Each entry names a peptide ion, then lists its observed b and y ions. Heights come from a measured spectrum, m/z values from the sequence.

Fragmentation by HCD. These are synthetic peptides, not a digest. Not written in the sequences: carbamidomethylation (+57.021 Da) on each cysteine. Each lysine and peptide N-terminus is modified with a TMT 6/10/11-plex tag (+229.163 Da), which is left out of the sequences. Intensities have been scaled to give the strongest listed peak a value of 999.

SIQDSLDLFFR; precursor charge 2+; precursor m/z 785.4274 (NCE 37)
175.1190 440 y(1)
317.2022 370 b(1)
322.1874 70 y(2)
430.2863 220 b(2)
469.2558 80 y(3)
558.3448 150 b(3)
582.3398 999 y(4)
673.3718 529 b(4)
697.3668 50 y(5)
760.4039 190 b(5)
810.4509 40 y(6)
873.4879 60 b(6)
897.4828 480 y(7)
988.5148 879 b(7)
1012.5098 90 y(8)
1101.5989 220 b(8)
1140.5684 120 y(9)
1248.6674 70 b(9)
1253.6525 80 y(10)
1395.7357 90 b(10)

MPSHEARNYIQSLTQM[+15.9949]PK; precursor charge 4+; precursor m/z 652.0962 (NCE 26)
237.1679 160 y(2)²⁺
310.6856 110 y(3)²⁺
361.2107 20 b(1)
374.7149 80 y(4)²⁺
376.2757 90 y(1)
425.2387 60 y(5)²⁺
439.2187 10 b(9)³⁺
473.3285 999 y(2)
519.5995 110 b(11)³⁺
548.6102 210 b(12)³⁺
586.3049 60 b(13)³⁺
619.9875 230 b(14)³⁺
620.3639 250 y(3)
658.3244 20 b(9)²⁺
662.6736 120 b(15)³⁺
711.6855 310 b(16)³⁺
714.8664 70 b(10)²⁺
748.4225 80 y(4)
778.8957 120 b(11)²⁺
822.4117 150 b(12)²⁺
849.4702 50 y(5)
878.9537 220 b(13)²⁺
929.4776 150 b(14)²⁺
993.5069 80 b(15)²⁺
1067.0245 40 b(16)²⁺

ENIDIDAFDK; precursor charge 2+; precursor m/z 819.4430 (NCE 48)
359.2128 999 b(1)
376.2757 959 y(1)
473.2557 919 b(2)
491.3027 190 y(2)
586.3398 180 b(3)
638.3711 90 y(3)
701.3668 889 b(4)
709.4082 190 y(4)
814.4508 50 b(5)
824.4351 50 y(5)
929.4777 300 b(6)

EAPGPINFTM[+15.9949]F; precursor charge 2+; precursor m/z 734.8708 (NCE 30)
166.0863 30 y(1)
313.1216 979 y(2)
359.2128 220 b(1)
414.1693 470 y(3)
430.2499 919 b(2)
527.3027 50 b(3)
584.3242 809 b(4)
675.2807 50 y(5)
681.3769 70 b(5)
794.4610 999 b(6)
885.4175 20 y(7)
908.5039 729 b(7)
1039.4917 60 y(9)
1055.5723 390 b(8)
1156.6200 230 b(9)